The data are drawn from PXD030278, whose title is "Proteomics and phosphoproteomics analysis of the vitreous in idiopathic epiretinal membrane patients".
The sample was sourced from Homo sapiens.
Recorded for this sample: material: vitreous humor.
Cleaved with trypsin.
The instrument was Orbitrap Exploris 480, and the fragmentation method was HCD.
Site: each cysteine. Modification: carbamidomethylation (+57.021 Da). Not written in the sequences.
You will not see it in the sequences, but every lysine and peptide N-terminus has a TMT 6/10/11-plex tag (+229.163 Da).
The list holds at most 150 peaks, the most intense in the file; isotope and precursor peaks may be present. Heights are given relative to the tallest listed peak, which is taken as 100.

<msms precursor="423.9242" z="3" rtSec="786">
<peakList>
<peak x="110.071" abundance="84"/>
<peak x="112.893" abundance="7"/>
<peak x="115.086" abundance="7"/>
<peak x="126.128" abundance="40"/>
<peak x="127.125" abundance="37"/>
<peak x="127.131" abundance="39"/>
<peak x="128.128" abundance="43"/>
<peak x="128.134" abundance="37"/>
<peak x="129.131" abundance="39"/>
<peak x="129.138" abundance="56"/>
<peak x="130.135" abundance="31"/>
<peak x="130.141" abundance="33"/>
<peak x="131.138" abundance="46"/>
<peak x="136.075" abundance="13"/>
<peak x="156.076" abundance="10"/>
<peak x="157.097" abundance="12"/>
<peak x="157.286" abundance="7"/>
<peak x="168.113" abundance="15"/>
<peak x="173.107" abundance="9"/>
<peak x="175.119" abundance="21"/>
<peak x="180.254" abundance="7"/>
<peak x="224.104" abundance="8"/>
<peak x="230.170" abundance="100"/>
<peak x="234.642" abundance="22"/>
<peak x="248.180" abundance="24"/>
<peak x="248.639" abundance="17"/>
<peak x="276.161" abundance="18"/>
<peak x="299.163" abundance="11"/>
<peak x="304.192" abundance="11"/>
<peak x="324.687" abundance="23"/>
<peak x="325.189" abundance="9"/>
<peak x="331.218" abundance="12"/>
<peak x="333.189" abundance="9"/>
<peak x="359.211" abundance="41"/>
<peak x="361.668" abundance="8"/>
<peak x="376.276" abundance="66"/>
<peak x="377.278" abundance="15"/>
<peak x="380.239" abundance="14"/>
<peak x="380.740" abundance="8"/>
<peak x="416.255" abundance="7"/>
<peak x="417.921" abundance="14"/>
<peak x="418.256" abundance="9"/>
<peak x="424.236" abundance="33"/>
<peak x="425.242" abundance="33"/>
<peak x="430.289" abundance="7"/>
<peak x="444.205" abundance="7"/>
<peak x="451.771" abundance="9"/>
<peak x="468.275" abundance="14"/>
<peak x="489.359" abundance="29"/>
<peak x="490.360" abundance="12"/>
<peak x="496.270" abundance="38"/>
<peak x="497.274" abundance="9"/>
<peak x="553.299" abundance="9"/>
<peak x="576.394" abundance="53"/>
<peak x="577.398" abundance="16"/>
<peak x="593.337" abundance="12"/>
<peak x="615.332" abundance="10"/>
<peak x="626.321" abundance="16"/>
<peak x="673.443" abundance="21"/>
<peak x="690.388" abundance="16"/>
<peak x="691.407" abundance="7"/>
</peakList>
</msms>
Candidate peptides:
#1 Q[Deamidated]HTPSLK - 99%
Calculated monoisotopic mass: 1268.7494 Da
Precursor error: +1.1 ppm
Explained intensity: 69%
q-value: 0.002
Protein's organism: Homo sapiens
Observed mass: 1268.751 Da
Marked peaks:
230.170	cleaved tag
110.071	immonium H
376.276	y1
129.138	tag reporter
576.394	y3
131.138	tag reporter
128.128	tag reporter
359.211	b1
126.128	tag reporter
129.131	tag reporter
127.131	tag reporter
496.270	b2
127.125	tag reporter
128.134	tag reporter
130.141	tag reporter
130.135	tag reporter
489.359	y2
673.443	y4
248.639	b2 2+
577.398	y3 isotope
377.278	y1 isotope
468.275	a2
417.921	p-H2O 3+
490.360	y2 isotope
331.218	a1
299.163	b3 2+
418.256	p-H2O 3+ isotope
497.274	b2 isotope